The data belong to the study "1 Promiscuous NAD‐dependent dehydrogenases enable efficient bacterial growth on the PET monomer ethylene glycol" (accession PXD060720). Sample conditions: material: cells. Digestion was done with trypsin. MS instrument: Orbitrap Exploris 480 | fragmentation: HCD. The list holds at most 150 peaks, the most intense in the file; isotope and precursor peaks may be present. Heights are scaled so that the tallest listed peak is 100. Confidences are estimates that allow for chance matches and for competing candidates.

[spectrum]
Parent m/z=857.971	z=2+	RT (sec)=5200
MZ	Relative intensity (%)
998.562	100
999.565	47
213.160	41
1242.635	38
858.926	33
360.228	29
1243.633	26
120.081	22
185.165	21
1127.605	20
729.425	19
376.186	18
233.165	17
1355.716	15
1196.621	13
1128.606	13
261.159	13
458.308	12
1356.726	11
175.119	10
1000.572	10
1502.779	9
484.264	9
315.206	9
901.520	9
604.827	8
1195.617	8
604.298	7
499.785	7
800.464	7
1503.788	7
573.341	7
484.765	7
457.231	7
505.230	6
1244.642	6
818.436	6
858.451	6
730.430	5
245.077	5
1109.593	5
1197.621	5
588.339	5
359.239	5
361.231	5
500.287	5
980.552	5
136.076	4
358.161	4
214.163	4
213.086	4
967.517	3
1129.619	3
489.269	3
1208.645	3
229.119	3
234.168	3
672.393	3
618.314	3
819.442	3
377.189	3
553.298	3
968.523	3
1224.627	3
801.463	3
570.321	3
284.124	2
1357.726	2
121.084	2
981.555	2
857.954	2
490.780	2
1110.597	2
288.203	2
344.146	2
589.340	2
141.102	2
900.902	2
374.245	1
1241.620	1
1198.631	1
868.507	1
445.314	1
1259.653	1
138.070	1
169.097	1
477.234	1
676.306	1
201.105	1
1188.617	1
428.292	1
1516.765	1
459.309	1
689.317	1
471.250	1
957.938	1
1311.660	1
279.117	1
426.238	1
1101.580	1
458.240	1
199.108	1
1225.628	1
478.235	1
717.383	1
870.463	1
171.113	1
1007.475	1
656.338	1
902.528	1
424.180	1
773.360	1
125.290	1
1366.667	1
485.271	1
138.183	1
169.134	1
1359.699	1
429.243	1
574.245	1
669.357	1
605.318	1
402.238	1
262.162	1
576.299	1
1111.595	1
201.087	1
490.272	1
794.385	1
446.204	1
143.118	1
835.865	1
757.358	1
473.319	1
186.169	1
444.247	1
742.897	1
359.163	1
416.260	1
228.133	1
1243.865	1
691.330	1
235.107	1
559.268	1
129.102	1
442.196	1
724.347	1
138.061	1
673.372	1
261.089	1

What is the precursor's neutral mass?
Applying (m/z − 1.00728) × 2 yields 1713.927 Da.

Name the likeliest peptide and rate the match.
1) VLFLDEPTAGVDVALR (confidence 0.99)

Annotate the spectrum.
imm. F	120.081
imm. F iso1	121.084
VA-CO internal	143.118
VA internal	171.113
y1	175.119
a2	185.165
a2 iso1	186.169
PT internal	199.108
b2	213.160
b2 iso1	214.163
AGV internal	228.133
LD internal	229.119
LF-CO internal	233.165
LF-CO internal iso1	234.168
DE internal	245.077
LF internal	261.159
LF internal iso1	262.162
y2	288.203
LDE internal	358.161
LDE internal iso1	359.163
y3	359.239
b3	360.228
b3 iso1	361.231
LFL internal	374.245
FLD internal	376.186
FLD internal iso1	377.189
PTAGV internal	426.238
y4	458.308
y4 iso1	459.309
LFLD internal	489.269
LFLD internal iso1	490.272
y10-H2O²⁺	490.780
y10²⁺	499.785
y10²⁺ iso1	500.287
FLDE internal	505.230
b5	588.339
b5 iso1	589.340
y13-H2O²⁺	669.357
b6	717.383
y7	729.425
y7 iso1	730.430
y14-H2O²⁺	742.897
y8	800.464
y8 iso1	801.463
y10-H2O	980.552
y10-H2O iso1	981.555
y10	998.562
y10 iso1	999.565
y10 iso2	1000.572
y11-H2O	1109.593
y11-H2O iso1	1110.597
y11-H2O iso2	1111.595
y11	1127.605
y11 iso1	1128.606
y11 iso2	1129.619
y12-H2O	1224.627
y12-H2O iso1	1225.628
y12	1242.635
y12 iso1	1243.633
y12 iso2	1244.642
y13	1355.716
y13 iso1	1356.726
y13 iso2	1357.726
y14	1502.779
y14 iso1	1503.788

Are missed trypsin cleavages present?
None were missed.

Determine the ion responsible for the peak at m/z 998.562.
The peak at m/z 998.562 is the ion y10, which here means the last 10 residues (PTAGVDVALR), charge 1+.